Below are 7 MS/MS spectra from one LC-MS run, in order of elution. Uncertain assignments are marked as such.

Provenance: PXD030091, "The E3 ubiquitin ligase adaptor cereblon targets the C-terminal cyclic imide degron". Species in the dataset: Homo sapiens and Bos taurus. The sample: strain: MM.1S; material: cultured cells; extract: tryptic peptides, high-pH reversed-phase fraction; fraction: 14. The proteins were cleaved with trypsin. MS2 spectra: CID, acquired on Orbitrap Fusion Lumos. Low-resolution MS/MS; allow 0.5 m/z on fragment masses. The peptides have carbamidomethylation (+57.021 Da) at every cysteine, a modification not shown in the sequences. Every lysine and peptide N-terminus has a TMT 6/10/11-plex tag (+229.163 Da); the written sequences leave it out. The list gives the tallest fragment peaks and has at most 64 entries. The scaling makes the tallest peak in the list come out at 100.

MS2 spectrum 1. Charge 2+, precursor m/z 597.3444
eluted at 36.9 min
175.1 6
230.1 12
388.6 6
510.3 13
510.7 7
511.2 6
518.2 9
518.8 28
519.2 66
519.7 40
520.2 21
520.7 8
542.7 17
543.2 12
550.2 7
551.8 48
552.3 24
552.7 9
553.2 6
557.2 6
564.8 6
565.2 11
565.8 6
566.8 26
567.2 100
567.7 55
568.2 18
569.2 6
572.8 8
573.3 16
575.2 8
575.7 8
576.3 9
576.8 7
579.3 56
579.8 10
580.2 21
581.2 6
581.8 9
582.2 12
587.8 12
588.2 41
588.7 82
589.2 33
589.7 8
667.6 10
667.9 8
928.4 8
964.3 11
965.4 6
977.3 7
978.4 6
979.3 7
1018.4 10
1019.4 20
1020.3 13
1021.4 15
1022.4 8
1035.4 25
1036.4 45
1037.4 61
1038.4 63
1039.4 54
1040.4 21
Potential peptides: {"GKGSACR": "75%"}
Measured neutral mass: 1192.674 Da
Assigned peaks:
175.1 y1+
510.3 b6++
550.2 y5+
588.7 prec-H2O++
1019.4 b6+
1020.3 b6+ 13C

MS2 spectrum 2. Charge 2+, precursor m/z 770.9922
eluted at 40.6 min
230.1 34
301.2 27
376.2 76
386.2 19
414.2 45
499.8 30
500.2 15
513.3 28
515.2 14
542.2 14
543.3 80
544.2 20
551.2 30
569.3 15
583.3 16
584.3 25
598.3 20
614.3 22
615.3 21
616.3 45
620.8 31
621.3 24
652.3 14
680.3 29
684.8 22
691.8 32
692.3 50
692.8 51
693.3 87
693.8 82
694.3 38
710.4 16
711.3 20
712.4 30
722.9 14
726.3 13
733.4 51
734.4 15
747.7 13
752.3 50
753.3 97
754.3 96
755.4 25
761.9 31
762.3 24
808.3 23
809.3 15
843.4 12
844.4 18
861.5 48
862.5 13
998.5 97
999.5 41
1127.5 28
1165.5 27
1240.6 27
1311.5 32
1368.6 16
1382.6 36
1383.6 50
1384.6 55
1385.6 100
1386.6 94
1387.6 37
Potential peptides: {"ALEHQKK": "99%"}
Molecular formula: C61[13C]12H124N15[15N]3O17; Mass error: -0.5 ppm; Intensity explained: 36%; Measured neutral mass: 1539.970 Da; Residues the ladder does not order: none
Assigned peaks:
301.2 b1+
376.2 y1+
386.2 a2+
414.2 b2+
499.8 y4++
515.2 a3+
543.3 b3+
544.2 b3+ 13C
583.3 b6++
620.8 y6++
652.3 a4+
680.3 b4+
733.4 y2+
734.4 y2+ 13C
761.9 prec-H2O++
808.3 b5+
809.3 b5+ 13C
843.4 y3-H2O+
861.5 y3+
862.5 y3+ 13C
998.5 y4+
999.5 y4+ 13C
1127.5 y5+
1165.5 b6+
1240.6 y6+

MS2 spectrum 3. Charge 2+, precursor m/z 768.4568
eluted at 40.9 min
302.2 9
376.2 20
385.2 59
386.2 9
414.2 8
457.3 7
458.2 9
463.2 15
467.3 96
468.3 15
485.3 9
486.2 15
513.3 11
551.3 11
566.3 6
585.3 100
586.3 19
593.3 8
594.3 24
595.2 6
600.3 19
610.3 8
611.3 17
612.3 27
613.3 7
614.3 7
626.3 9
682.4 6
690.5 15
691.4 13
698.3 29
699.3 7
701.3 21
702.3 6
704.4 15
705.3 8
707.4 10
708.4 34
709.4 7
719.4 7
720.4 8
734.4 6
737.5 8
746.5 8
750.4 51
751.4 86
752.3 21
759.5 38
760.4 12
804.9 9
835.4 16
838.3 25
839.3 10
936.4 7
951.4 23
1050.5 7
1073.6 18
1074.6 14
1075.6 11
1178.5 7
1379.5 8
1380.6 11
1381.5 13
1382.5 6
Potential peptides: {"GAGAVIHTHSK": "99%"}
Molecular formula: C62[13C]8H116N18[15N]2O18; Mass error: +0.3 ppm; Intensity explained: 45%; Species: Homo sapiens; Measured neutral mass: 1534.899 Da; Residues the ladder does not order: G1-A2, G3-A4
Assigned peaks:
376.2 y1+
458.2 a4+
463.2 y2+
467.3 y6-H2O++
486.2 b4+
585.3 b5+
586.3 b5+ 13C
600.3 y3+
698.3 b6+
699.3 b6+ 13C
701.3 y4+
702.3 y4+ 13C
759.5 prec-H2O++
835.4 b7+
838.3 y5+
839.3 y5+ 13C
936.4 b8+
951.4 y6+
1050.5 y7+
1073.6 b9+
1074.6 b9+ 13C
1178.5 y9+

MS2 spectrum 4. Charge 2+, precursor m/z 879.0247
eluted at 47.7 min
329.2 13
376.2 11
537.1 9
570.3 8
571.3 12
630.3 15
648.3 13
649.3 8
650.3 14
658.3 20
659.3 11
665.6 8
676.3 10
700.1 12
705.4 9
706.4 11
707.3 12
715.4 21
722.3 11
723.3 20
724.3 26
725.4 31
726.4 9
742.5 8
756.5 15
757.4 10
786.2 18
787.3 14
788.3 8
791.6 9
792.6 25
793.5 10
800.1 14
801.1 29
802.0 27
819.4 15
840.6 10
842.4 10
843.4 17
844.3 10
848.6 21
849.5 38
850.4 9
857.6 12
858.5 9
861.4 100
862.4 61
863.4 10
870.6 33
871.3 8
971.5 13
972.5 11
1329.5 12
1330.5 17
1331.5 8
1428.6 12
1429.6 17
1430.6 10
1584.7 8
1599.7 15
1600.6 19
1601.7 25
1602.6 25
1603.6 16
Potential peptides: {"VVGKEQGQNLAR": "90%"}
Molecular formula: C70[13C]8H135N21[15N]2O22; Mass error: -0.7 ppm; Intensity explained: 12%; Measured neutral mass: 1756.035 Da; Residues the ladder does not order: G3-K4, G7-N9, L10-R12
Assigned peaks:
329.2 b1+
658.3 y6+
659.3 y6+ 13C
665.6 y10++
700.1 b9++
786.2 y7+
842.4 b4+
971.5 b5+
1329.5 y10+
1428.6 y11+

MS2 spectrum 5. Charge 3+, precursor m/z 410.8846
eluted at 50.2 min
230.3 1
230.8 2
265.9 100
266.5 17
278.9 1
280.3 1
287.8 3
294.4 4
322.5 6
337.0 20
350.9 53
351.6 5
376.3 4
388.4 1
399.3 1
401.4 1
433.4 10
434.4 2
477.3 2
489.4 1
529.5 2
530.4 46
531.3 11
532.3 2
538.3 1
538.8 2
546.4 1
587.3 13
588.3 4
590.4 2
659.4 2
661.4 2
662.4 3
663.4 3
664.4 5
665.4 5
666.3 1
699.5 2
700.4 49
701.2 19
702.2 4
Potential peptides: no confident match
Measured neutral mass: 1229.632 Da

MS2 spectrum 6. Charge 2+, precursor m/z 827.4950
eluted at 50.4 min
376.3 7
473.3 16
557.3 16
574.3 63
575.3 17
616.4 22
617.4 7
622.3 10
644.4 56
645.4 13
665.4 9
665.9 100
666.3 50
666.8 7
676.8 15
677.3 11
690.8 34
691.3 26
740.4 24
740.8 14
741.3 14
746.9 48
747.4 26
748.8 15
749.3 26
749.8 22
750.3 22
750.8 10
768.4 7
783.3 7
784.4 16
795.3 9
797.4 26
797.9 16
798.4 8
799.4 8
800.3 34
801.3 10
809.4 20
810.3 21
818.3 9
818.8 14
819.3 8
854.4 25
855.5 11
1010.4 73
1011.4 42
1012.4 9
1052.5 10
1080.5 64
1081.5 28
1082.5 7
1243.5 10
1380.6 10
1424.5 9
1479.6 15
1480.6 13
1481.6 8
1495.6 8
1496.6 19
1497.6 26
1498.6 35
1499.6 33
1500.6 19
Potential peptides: {"GKPLPEYHVR": "99%"}
Molecular formula: C71[13C]8H126N18[15N]2O18; Mass error: -0.8 ppm; Intensity explained: 44%; Species: Homo sapiens; Measured neutral mass: 1652.975 Da; Residues the ladder does not order: G1-K2, P3-L4, P5-E6
Assigned peaks:
557.3 y4-NH3+
574.3 y4+
575.3 y4+ 13C
616.4 a2+
622.3 b7++
644.4 b2+
645.4 b2+ 13C
690.8 b8++
740.4 b9++
783.3 y6-NH3+
800.3 y6+
801.3 y6+ 13C
818.3 prec-H2O++
854.4 b4+
855.5 b4+ 13C
1010.4 y8+
1011.4 y8+ 13C
1080.5 b6+
1081.5 b6+ 13C
1243.5 b7+
1380.6 b8+
1479.6 b9+
1480.6 b9+ 13C

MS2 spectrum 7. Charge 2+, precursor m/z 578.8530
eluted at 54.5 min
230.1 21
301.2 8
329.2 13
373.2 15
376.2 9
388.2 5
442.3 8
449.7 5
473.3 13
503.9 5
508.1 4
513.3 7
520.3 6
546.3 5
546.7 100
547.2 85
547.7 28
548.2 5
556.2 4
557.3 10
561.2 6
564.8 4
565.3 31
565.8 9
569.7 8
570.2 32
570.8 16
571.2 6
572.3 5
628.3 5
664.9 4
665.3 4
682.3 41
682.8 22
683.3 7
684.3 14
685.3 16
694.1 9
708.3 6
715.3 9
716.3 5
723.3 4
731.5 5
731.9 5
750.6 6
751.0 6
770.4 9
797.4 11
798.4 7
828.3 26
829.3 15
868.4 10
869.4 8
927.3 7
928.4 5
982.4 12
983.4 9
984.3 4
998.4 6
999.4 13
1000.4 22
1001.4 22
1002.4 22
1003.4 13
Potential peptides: {"VIQNLANR": "90%"}
Molecular formula: C47[13C]4H90N15[15N]O14; Mass error: -1.1 ppm; Intensity explained: 19%; Measured neutral mass: 1155.691 Da; Residues the ladder does not order: Q3-N4
Assigned peaks:
301.2 a1+
329.2 b1+
442.3 b2+
473.3 y4+
569.7 prec-H2O++
684.3 b4+
715.3 y6+
716.3 y6+ 13C
797.4 b5+
798.4 b5+ 13C
828.3 y7+
829.3 y7+ 13C
868.4 b6+
982.4 b7+
983.4 b7+ 13C